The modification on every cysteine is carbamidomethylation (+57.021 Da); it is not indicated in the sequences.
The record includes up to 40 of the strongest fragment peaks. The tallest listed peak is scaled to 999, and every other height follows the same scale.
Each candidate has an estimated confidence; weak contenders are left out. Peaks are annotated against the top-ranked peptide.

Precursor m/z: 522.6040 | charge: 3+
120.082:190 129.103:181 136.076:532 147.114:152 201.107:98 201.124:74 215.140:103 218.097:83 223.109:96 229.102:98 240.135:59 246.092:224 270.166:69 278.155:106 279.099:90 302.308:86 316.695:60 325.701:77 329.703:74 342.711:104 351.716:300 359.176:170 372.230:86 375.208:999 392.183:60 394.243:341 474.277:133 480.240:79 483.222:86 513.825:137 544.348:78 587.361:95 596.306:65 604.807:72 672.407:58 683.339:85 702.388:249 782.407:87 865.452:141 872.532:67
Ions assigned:
y1+: 147.114
y2+: 278.155
y3+: 375.208
y4+: 474.277
y5+: 587.361
y6+: 702.388
y7+: 865.452
b10++: 596.306
y1-H2O+: 129.103
b2-H2O+: 240.135
b4-H2O+: 483.222
b6-H2O+: 683.339
PM-CO internal: 201.107
LS internal: 201.124
PM internal: 229.102
YD internal: 279.099
YDL internal: 392.183
immonium Y: 136.076
Candidate peptides:
1. EKENLSYDLVPMK (99%)
Modified residues: none | Monoisotopic mass: 1564.7807 Da | Explained intensity: 56% | Bond coverage: 7 of 12 | Protein match: Heat shock protein 105 kDa (HSPH1, Q0IIM3) | Position in protein: 83-95 | Measured neutral mass: 1564.790 Da | Order taken from the database: E1-S6

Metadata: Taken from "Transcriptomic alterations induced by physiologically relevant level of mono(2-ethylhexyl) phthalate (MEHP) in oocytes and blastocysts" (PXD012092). The sample material stems from Bos taurus. The sample: material: in vitro matured oocytes (pool of 200). Proteins were proteolysed with trypsin. The mass spectrometer was Q Exactive.